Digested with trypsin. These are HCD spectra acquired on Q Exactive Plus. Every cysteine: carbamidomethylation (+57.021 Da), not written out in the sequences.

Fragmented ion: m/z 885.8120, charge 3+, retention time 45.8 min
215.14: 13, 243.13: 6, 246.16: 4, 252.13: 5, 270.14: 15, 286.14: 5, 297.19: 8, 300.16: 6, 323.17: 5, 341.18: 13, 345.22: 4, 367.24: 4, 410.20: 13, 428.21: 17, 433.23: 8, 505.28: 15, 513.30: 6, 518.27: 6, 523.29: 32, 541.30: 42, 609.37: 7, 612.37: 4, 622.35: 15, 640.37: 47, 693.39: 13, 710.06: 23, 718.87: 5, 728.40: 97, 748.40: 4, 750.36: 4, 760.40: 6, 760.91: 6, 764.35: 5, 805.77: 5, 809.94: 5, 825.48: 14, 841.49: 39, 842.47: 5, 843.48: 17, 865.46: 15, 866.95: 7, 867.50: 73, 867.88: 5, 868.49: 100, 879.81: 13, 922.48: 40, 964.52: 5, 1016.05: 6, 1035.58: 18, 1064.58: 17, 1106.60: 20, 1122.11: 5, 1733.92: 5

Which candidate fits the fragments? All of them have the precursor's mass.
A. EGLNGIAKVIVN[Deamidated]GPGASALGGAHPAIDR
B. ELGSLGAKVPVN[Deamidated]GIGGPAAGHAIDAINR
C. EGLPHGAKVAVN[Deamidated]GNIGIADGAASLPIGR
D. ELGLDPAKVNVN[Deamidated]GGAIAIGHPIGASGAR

(D)
Series b and y, matched ions: 1 for A, 3 for B, 3 for C and 19 for D.

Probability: 90%
Annotated peaks: 215.14 (a2+), 243.13 (b2+), 246.16 (y2+), 286.14 (int(GLD)), 297.19 (int(PAK)), 300.16 (b3+), 428.21 (int(VNVN[Deamidated])), 433.23 (y9++), 518.27 (y6+), 609.37 (int(PAKVNV)), 718.87 (b15++), 728.40 (y8+), 760.40 (y17++), 809.94 (y18++), 865.46 (y9+), 866.95 (y19++), 879.81 (precursor-H2O+++), 922.48 (y10+), 964.52 (b20++), 1016.05 (y22++), 1035.58 (y11+), 1064.58 (y23++), 1106.60 (y12+), 1122.11 (y24++), 1733.92 (b18+)